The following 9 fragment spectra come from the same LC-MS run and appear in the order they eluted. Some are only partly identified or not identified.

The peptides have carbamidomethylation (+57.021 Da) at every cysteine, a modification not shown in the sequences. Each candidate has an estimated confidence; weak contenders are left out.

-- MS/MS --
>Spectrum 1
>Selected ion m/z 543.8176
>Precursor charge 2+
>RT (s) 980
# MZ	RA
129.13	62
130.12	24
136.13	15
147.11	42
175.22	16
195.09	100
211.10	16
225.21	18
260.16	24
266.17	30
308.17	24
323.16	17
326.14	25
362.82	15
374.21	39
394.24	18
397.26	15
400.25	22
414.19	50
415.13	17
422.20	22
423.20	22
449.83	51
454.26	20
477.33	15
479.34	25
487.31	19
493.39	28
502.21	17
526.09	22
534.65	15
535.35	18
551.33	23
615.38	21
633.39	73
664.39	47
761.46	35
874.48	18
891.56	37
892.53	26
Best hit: TSHKPLYLK 99%
Formula: C51H83N13O13 | Cleavages seen: 8 of 8 | Taxon: Homo sapiens | Neutral mass: 1085.621 Da
Peaks accounted for:
y1-H2O	129.13
Y immonium	136.13
y1	147.11
y2	260.16
b3-H2O	308.17
b3	326.14
b7 2+	414.19
y3	423.20
y7 2+	449.83
b4	454.26
y8 2+	493.39
p-H2O 2+	534.65
b5	551.33
y5-H2O	615.38
y5	633.39
b6	664.39
y6	761.46

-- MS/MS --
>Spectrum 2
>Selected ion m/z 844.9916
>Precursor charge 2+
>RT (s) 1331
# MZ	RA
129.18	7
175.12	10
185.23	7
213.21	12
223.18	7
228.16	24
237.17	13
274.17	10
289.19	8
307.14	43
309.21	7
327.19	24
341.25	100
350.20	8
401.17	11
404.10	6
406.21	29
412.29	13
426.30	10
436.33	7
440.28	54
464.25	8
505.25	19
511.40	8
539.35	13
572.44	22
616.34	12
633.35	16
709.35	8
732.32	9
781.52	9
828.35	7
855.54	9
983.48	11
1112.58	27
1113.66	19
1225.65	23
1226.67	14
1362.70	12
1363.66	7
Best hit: KVVHIEQGGLVKPER 99%
Formula: C75H129N23O21 | Cleavages seen: 8 of 14 | Taxon: Homo sapiens | Neutral mass: 1687.969 Da
Peaks accounted for:
y1	175.12
b2	228.16
b3-H2O	309.21
b3	327.19
y3	401.17
a4	436.33
b4	464.25
y4-H2O	511.40
y8	855.54
y9	983.48
y10	1112.58
y10 M+1	1113.66
y11	1225.65
y11 M+1	1226.67
y12	1362.70
y12 M+1	1363.66

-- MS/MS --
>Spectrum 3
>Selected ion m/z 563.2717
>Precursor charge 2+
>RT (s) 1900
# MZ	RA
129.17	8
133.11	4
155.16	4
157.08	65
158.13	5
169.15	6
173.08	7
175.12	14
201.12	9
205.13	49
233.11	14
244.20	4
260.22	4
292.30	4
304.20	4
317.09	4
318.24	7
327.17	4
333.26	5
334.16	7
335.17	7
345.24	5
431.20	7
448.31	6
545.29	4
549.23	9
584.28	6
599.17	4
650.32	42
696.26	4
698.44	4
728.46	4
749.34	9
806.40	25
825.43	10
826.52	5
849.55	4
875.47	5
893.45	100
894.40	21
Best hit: RDSASYRDR 60% / RFSEGTSADR 10%
The evidence is split between these peptides.
Neutral mass: 1124.529 Da
Peaks accounted for, taking the likeliest candidate:
a1	129.17
y1-H2O	157.08
y1	175.12
a2	244.20
y5	696.26
y6-H2O	749.34

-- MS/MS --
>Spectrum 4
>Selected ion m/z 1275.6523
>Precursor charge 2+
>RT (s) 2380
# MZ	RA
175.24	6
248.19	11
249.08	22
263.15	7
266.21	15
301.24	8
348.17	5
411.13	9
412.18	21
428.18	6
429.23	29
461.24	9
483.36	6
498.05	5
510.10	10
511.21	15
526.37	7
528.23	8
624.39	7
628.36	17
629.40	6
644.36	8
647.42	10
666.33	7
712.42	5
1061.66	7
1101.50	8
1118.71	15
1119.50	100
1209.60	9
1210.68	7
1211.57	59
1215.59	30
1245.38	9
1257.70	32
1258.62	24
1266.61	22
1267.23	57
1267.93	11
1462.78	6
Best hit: QHYVLAGASGSPGEEVAIRPSTAPR 90%
Formula: C110H176N34O36 | Cleavages seen: 7 of 24 | Taxon: Homo sapiens | Neutral mass: 2549.290 Da
Peaks accounted for:
y1	175.24
b2-H2O	248.19
b2-NH3	249.08
b2	266.21
b3-H2O	411.13
b3-NH3	412.18
b3	429.23
b4-H2O	510.10
b4-NH3	511.21
b4	528.23
b5-NH3	624.39
y6	628.36
y6 M+1	629.40
b6	712.42
y22 2+	1061.66
y24 2+	1211.57
p-H2O 2+	1266.61
y14-NH3	1462.78

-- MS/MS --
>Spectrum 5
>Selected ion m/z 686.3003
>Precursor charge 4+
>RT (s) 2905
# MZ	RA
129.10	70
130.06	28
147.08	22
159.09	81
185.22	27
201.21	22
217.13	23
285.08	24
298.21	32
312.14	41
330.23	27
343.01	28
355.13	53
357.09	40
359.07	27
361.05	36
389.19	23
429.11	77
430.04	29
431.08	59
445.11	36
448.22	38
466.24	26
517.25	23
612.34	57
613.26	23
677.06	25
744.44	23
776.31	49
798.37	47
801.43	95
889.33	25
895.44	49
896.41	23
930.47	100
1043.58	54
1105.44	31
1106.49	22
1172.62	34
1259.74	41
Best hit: CFHCGGGLTDWKPSEDPWEQHAK 90%
Formula: C120H168N34O37S2 | Cleavages seen: 8 of 22 | Taxon: Homo sapiens | Neutral mass: 2741.172 Da
Peaks accounted for:
y1-H2O	129.10
y1	147.08
W immonium	159.09
y2-NH3	201.21
y3	355.13
b3 or b8 2+	445.11
y7 2+	448.22
y4-NH3	466.24
y5	612.34
y5 M+1	613.26
b7	776.31
y6	798.37
b8	889.33
y7	895.44
y7 M+1	896.41
b10	1105.44
b10 M+1	1106.49

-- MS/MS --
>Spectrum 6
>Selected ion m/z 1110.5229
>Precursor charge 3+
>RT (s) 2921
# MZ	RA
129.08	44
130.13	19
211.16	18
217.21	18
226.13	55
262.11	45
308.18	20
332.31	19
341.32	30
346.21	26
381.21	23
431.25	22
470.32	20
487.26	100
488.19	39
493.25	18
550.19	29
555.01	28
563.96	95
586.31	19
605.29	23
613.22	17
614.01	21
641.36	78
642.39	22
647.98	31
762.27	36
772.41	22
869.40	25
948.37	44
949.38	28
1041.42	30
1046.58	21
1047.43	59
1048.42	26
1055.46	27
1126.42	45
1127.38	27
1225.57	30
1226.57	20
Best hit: LGHCHTYWAVSEELLPNSGHGPDGEVPKDK 90%
Formula: C146H217N41O47S | Cleavages seen: 11 of 29 | Taxon: Homo sapiens | Neutral mass: 3328.547 Da
Peaks accounted for:
y1-H2O	129.08
y2	262.11
b3	308.18
y4-NH3	470.32
y4	487.26
y4 M+1	488.19
b9 2+	563.96
y5	586.31
b5	605.29
b10 2+	613.22
y7	772.41
b7	869.40
y10	1041.42
b8	1055.46
b9	1126.42
b9 M+1	1127.38
b10	1225.57
b10 M+1	1226.57

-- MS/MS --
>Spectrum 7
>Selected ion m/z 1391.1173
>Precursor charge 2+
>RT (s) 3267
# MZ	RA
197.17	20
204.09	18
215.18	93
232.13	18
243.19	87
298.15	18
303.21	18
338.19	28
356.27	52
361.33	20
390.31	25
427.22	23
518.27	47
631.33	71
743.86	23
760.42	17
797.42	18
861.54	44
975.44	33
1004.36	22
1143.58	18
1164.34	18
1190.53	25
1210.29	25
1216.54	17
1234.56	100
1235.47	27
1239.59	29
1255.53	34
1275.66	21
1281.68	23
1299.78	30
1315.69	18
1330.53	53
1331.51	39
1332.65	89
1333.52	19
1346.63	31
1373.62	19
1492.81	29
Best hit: EIIVSSFSCEHCGWNNTEIQSAGR 99%
Formula: C116H177N35O41S2 | Cleavages seen: 14 of 23 | Taxon: Homo sapiens | Neutral mass: 2780.220 Da
Peaks accounted for:
a2	215.18
y2	232.13
b2	243.19
y3	303.21
b3-H2O	338.19
b3	356.27
y4	390.31
y5	518.27
y6	631.33
y7	760.42
y8	861.54
y9	975.44
y20 2+	1164.34
y11	1275.66
y12-NH3	1315.69
y12	1332.65
y12 M+1	1333.52
y13	1492.81

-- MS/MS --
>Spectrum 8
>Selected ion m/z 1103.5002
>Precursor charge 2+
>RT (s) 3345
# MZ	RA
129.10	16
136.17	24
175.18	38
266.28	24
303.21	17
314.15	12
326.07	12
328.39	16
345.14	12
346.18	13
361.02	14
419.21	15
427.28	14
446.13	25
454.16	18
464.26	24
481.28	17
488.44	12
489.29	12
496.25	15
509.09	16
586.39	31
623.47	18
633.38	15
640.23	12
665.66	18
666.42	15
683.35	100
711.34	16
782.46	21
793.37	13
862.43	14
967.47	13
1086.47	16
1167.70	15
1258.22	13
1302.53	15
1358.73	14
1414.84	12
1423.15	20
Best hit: EMSADVVCM(+15.99)SLANVPPGEQR 95%
Formula: C89H148N26O33S3 | Cleavages seen: 10 of 19 | Taxon: Homo sapiens | Neutral mass: 2204.986 Da
Peaks accounted for:
y1	175.18
y2	303.21
b4	419.21
y4	489.29
y5	586.39
b6	633.38
y6	683.35
y7	782.46
y9	967.47
y11	1167.70

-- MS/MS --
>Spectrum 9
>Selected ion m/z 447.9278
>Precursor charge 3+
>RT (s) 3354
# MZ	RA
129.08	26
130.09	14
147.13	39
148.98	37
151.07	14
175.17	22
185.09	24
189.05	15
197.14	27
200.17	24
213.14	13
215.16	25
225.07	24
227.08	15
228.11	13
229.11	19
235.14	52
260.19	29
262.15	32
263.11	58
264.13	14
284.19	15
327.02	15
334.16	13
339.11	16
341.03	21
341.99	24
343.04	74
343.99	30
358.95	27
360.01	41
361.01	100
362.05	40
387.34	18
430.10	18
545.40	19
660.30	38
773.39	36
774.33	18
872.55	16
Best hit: ELNLVLDEIKR 99%
Formula: C59H104N16O19 | Cleavages seen: 5 of 10 | Taxon: Homo sapiens | Neutral mass: 1340.762 Da
Peaks accounted for:
y1	175.17
a2	215.16
b2-H2O	225.07
b3-H2O	339.11
b6 2+	341.99
y6 2+	387.34
y4	545.40
y5	660.30
y6	773.39
y6 M+1	774.33
y7	872.55

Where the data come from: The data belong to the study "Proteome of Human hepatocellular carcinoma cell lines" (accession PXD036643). Taxon: Homo sapiens. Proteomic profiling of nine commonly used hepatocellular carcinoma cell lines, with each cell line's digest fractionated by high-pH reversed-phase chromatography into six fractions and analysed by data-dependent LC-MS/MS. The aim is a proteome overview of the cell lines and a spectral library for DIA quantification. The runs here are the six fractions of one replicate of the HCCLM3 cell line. The sample: run type: fraction series; strain: HCCLM3; material: cultured cells; health: hepatocellular carcinoma; medium: DMEM with 10% fetal bovine serum; extract: whole-cell lysate tryptic peptides, high-pH reversed-phase fractionated; fraction: 4. The protein sample was treated with trypsin for digestion. Run on Q Exactive HF, fragmented with HCD. The fragment scans are low resolution (about ±0.5 m/z).